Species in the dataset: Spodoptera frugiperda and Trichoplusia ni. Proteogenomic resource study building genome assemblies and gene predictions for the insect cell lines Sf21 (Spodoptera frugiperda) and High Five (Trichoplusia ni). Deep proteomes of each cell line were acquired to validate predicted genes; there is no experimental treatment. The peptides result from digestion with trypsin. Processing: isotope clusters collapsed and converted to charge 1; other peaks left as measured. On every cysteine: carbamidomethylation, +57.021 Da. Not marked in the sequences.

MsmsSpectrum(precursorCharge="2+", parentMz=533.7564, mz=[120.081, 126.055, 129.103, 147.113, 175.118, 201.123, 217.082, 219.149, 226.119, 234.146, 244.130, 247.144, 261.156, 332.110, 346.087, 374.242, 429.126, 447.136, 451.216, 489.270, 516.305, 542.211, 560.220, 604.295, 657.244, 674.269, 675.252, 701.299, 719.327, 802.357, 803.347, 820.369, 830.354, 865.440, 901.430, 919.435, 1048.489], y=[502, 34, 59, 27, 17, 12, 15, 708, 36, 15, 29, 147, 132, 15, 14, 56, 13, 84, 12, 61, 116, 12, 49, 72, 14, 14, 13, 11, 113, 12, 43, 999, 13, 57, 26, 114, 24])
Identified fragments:
ion	m/z
y1+	147.113
y2+	261.156
y3+	374.242
y4+	489.270
y5+	604.295
y6+	719.327
y7+	820.369
y8+	919.435
b2+	247.144
y1-H2O+	129.103
y2-NH3+	244.130
y7-H2O+	802.357
y7-NH3+	803.347
y8-H2O+	901.430
y8-H2O++	451.216
a2+	219.149
int(VT)	201.123
int(TD)	217.082
int(TDD)	332.110
int(DDD)	346.087
int(TDDD)	447.136
immonium F	120.081
Putative peptide: FVTDDDLNK, probability 0.99
Modified residues: none | Chemical formula: C46H71N11O18 | Calculated monoisotopic mass: 1065.4979 Da | Precursor error: +0.4 ppm | Bond coverage: 8 of 8 | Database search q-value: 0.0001 | Measured neutral mass: 1065.498 Da | Residues whose order the peaks leave open: none